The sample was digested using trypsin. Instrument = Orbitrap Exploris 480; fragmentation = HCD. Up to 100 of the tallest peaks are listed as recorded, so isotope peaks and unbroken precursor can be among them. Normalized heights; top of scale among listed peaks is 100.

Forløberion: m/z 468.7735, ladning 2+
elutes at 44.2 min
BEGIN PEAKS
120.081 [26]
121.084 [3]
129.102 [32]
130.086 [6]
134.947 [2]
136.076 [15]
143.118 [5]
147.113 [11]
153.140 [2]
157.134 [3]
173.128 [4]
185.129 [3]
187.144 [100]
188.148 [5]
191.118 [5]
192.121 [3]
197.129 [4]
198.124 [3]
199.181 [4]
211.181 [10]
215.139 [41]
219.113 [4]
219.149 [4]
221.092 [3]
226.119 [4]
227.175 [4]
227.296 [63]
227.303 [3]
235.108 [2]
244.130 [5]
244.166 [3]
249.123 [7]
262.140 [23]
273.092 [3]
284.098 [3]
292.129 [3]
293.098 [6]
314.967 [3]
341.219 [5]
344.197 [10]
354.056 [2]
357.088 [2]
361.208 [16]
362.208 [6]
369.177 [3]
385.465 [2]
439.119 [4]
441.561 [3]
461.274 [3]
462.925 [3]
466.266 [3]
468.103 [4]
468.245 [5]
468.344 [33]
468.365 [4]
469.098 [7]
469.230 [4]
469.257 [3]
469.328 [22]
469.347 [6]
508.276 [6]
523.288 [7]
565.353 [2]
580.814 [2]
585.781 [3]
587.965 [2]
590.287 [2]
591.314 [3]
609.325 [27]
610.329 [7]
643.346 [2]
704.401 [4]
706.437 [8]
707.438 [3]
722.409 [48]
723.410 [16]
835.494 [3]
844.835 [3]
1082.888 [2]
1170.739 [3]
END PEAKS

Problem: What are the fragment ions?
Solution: 120.081 = Imm-F; 121.084 = Imm-F isotope; 129.102 = y1-H2O; 130.086 = y1-NH3; 147.113 = y1; 187.144 = a2; 188.148 = a2 isotope; 197.129 = b2-H2O; 199.181 = internal LI-CO; 215.139 = b2; 227.175 = internal LI; 244.130 = y2-H2O; 249.123 = internal TF; 262.140 = y2; 344.197 = internal ITF-H2O; 361.208 = y3; 362.208 = internal ITF; 461.274 = internal ITFV; 508.276 = y4; 591.314 = y5-H2O; 609.325 = y5; 610.329 = y5 isotope; 704.401 = y6-H2O; 722.409 = y6; 723.410 = y6 isotope; 835.494 = y7

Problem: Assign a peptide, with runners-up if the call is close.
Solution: TLITFVN[+0.9840]K [confident, 99%]

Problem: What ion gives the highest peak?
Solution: The peak at m/z 187.144 is assigned to a2, which represents the first 2 residues (TL), charge 1+, minus CO.